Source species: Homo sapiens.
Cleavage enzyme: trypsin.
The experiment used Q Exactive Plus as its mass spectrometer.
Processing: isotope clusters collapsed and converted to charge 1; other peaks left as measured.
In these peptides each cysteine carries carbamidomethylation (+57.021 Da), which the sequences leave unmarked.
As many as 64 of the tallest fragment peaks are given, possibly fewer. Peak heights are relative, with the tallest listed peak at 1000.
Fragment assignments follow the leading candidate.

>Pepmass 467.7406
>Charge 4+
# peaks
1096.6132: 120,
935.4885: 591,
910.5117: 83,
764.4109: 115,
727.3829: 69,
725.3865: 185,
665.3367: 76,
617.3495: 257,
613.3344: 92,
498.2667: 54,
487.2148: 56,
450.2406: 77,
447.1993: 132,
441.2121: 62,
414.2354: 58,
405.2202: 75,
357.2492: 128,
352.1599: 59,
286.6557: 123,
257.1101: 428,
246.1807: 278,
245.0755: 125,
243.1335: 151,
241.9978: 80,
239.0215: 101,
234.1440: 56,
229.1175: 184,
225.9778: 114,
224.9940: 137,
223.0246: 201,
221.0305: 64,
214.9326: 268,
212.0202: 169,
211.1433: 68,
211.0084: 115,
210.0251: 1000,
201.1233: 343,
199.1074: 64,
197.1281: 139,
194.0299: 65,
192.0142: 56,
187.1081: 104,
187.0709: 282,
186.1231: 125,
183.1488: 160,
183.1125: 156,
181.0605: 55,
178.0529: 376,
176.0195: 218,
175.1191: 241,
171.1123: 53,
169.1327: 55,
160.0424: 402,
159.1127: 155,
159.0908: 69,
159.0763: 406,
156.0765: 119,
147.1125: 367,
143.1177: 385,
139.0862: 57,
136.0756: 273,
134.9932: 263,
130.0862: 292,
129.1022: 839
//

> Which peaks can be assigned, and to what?
y1: 147.1125
y2: 246.1807
y4: 498.2667
y7: 725.3865
y9: 910.5117
y11: 1096.6132
y12^2+: 613.3344
y14^2+: 727.3829
b2: 187.0709
y1-18: 129.1022
y1-17: 130.0862
a2: 159.0763

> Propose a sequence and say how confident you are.
DAVEDLESVGKGAVHDVK
Probability: 99%
Other candidates: nothing close

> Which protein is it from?
Dermcidin (DCD, P81605), residues 86 to 103.

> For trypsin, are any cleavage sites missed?
The enzyme failed to cut after K11, giving a count of 1.